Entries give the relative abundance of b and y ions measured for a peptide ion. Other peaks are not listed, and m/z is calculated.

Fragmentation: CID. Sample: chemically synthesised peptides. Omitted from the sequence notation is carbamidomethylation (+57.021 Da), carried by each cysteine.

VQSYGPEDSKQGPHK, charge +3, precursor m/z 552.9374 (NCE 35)
228.134	10	b2
283.656	1	y5++
284.172	1	y2
315.166	2	b3
347.703	1	y6++
381.224	1	y3
391.219	4	y7++
438.246	1	y4
448.733	1	y8++
478.230	1	b4
513.254	1	y9++
535.251	2	b5
561.781	1	y10++
566.305	1	y5
590.291	6	y11++
610.283	1	b11++
671.823	13	y12++
694.399	1	y6
715.339	100	y13++
755.850	1	b14++
779.368	4	y14++
781.432	1	y7
876.373	1	b8
896.458	1	y8
963.405	1	b9
1122.554	1	y10

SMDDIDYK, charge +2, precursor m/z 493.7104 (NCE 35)
147.113	1	y1
219.080	17	b2
310.176	14	y2
334.107	5	b3
425.203	7	y3
449.134	3	b4
450.194	4	y7++
538.287	3	y4
562.218	2	b5
653.314	8	y5
677.245	12	b6
768.341	100	y6
840.308	2	b7
899.382	1	y7

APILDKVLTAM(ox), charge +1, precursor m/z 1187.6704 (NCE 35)
395.265	1	b4
451.222	1	y4
510.292	7	b5
550.291	1	y5
638.387	13	b6
678.385	6	y6
737.456	35	b7
793.412	4	y7
850.540	51	b8
906.496	6	y8
951.587	50	b9
1019.581	2	y9
1022.624	100	b10
1116.633	1	y10

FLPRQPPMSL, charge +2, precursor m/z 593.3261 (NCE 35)
219.134	3	y2
261.160	7	b2
350.174	1	y3
358.213	1	b3
370.216	1	b6++
447.227	2	y4
463.250	100	y8++
484.263	4	b8++
514.314	4	b4
519.792	4	y9++
527.779	25	b9++
544.280	14	y5
642.372	11	b5
672.339	2	y6
739.425	2	b6
828.440	1	y7
836.478	1	b7
925.492	31	y8
967.518	4	b8
1038.576	1	y9
1054.550	3	b9

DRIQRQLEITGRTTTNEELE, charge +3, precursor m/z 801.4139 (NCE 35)
257.143	2	b4++
261.145	20	y2
272.135	12	b2
335.193	28	b5++
385.219	21	b3
390.187	7	y3
399.222	21	b6++
513.278	21	b4
519.230	15	y4
520.286	82	b8++
575.273	26	y10++
576.828	17	b9++
627.352	22	b10++
633.273	44	y5
655.862	31	b11++
669.379	27	b5
682.339	21	y12++
733.913	61	b12++
734.320	81	y6
746.860	97	y13++
784.437	98	b13++
834.961	1	b14++
835.368	17	y7
867.431	15	y15++
885.484	37	b15++
910.522	26	b7
936.416	35	y8
942.506	23	b16++
945.482	38	y16++
1007.027	37	b17++
1039.564	33	b8
1066.053	100	y18++
1092.517	11	y9
1128.091	31	b19++
1144.104	4	y19++
1149.538	19	y10
1152.648	5	b9
1250.586	14	y11
1253.696	7	b10
1310.718	7	b11
1363.670	32	y12
1492.713	7	y13
1605.797	3	y14
1733.855	13	y15

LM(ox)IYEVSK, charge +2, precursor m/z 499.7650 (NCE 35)
147.113	1	y1
234.145	5	y2
261.127	27	b2
313.163	1	y5++
333.213	4	y3
369.705	2	y6++
374.211	9	b3
443.223	12	y7++
462.256	6	y4
537.274	2	b4
625.319	28	y5
666.317	2	b5
738.403	100	y6
765.385	2	b6
852.417	4	b7
885.439	7	y7

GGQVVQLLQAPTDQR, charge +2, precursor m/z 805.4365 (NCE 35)
243.109	1	b3
303.178	8	y2
342.177	3	b4
408.204	1	y7++
418.204	1	y3
441.246	6	b5
519.252	1	y4
521.288	1	y9++
569.304	5	b6
585.317	1	y10++
616.305	100	y5
634.852	1	y11++
682.388	19	b7
687.342	82	y6
748.415	2	y13++
776.926	1	y14++
795.472	30	b8
815.401	24	y7
923.531	47	b9
928.485	26	y8
994.568	83	b10
1041.569	14	y9
1091.621	1	b11
1169.627	18	y10
1192.668	2	b12
1268.696	7	y11
1307.695	5	b13
1367.764	1	y12
1435.754	3	b14
1495.823	1	y13

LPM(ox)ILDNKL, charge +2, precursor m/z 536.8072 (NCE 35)
211.144	4	b2
245.137	15	y4++
260.197	8	y2
358.180	12	b3
358.221	12	y6++
374.240	35	y3
431.739	13	y7++
471.260	86	b8++
471.264	86	b4
480.265	100	y8++
489.267	31	y4
584.348	30	b5
602.351	19	y5
699.375	36	b6
715.435	11	y6
813.417	17	b7
862.470	12	y7
941.512	8	b8
959.523	5	y8

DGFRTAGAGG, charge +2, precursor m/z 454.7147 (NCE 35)
133.061	11	y2
173.056	3	b2
204.098	5	y3
261.119	14	y4
320.124	7	b3
332.156	4	y5
353.169	1	b7++
368.690	9	y8++
388.688	33	b8++
397.201	4	y9++
417.199	100	b9++
433.204	10	y6
476.225	11	b4
577.273	7	b5
589.305	26	y7
648.310	38	b6
705.331	17	b7
736.374	7	y8
776.369	94	b8
793.395	1	y9
833.390	1	b9

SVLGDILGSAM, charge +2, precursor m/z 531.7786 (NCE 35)
150.058	1	y1
187.108	8	b2
221.095	9	y2
300.192	8	b3
308.127	5	y3
357.213	2	b4
365.149	51	y4
472.240	62	b5
478.233	100	y5
585.324	46	b6
591.317	52	y6
698.408	44	b7
706.344	4	y7
755.430	7	b8
763.365	15	y8
842.462	12	b9
876.450	1	y9
913.499	17	b10

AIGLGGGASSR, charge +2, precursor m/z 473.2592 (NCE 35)
175.119	2	y1
185.128	14	b2
239.124	1	y5++
242.150	23	b3
262.151	3	y2
296.146	1	y7++
349.183	8	y3
352.688	2	y8++
355.234	27	b4
381.199	27	y9++
412.255	13	b5
420.220	4	y4
437.741	4	y10++
477.242	1	y5
526.298	1	b7
534.263	28	y6
591.284	100	y7
597.336	5	b8
684.367	2	b9
704.369	9	y8
761.390	68	y9
771.400	1	b10
874.474	1	y10

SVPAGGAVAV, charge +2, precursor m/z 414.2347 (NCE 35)
118.086	3	y1
187.108	26	b2
189.123	18	y2
284.160	4	b3
288.192	7	y3
355.198	100	b4
359.229	13	y4
412.219	1	b5
469.241	16	b6
473.272	15	y6
540.278	11	b7
544.309	2	y7
639.346	26	b8
641.362	55	y8
710.383	60	b9
740.430	1	y9

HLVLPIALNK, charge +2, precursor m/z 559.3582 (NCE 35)
251.150	45	b2
261.156	5	y2
279.684	1	y5++
280.681	1	b5++
328.211	1	y6++
337.223	1	b6++
350.219	15	b3
372.742	2	b7++
374.240	3	y3
384.753	1	y7++
429.284	1	b8++
445.277	5	y4
463.303	15	b4
486.305	1	b9++
490.829	1	y9++
655.414	28	y6
673.440	5	b6
744.477	10	b7
768.498	34	y7
857.561	11	b8
867.566	100	y8
971.604	5	b9
980.650	16	y9